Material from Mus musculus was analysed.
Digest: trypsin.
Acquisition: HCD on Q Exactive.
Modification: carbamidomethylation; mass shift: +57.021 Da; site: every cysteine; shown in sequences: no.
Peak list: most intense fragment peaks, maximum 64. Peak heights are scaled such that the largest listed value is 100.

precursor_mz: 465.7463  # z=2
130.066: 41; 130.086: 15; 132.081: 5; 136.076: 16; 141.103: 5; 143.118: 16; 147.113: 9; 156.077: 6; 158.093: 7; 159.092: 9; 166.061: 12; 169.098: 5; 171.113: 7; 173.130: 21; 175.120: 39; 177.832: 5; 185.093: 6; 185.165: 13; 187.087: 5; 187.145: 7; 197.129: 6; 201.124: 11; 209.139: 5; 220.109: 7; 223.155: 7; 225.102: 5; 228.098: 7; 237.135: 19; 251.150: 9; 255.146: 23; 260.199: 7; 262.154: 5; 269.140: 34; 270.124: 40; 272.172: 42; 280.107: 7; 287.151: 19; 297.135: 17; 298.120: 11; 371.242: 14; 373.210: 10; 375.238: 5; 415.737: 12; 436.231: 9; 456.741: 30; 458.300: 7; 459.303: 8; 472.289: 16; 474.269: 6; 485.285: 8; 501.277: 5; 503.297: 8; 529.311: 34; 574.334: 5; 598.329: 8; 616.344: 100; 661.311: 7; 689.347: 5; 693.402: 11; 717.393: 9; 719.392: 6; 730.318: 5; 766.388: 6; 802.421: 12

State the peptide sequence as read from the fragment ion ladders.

The neutral mass of the precursor (m/z 465.7463, 2+) is 929.478 Da.

y-ion ladder, read starting at the C-terminus, from H2O plus a proton (19.018):
y1 175.120: +156.102 = R
y2 272.172: +97.052 = P
y3 371.242: +99.070 = V
y4 472.289: +101.047 = T
y5 529.311: +57.022 = G
y6 616.344: +87.033 = S
y7 802.421: +186.077 = W
Subtract the last y ion from the whole peptide (MH+): 128.06 = Q

The peptide in the match is QWSGTVPR, at 929.472 Da by calculation.

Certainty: secure, 99%
Ion assignments:
m/z 158.09: y1-NH3+
m/z 159.09: imm(W)
m/z 173.13: internal TV-CO
m/z 175.12: y1+
m/z 197.13: internal VP
m/z 201.12: internal TV
m/z 255.15: y2-NH3+
m/z 272.17: y2+
m/z 287.15: a2+
m/z 297.14: b2-H2O+
m/z 298.12: b2-NH3+
m/z 371.24: y3+
m/z 456.74: precursor-H2O++
m/z 472.29: y4+
m/z 529.31: y5+
m/z 598.33: y6-H2O+
m/z 616.34: y6+
m/z 802.42: y7+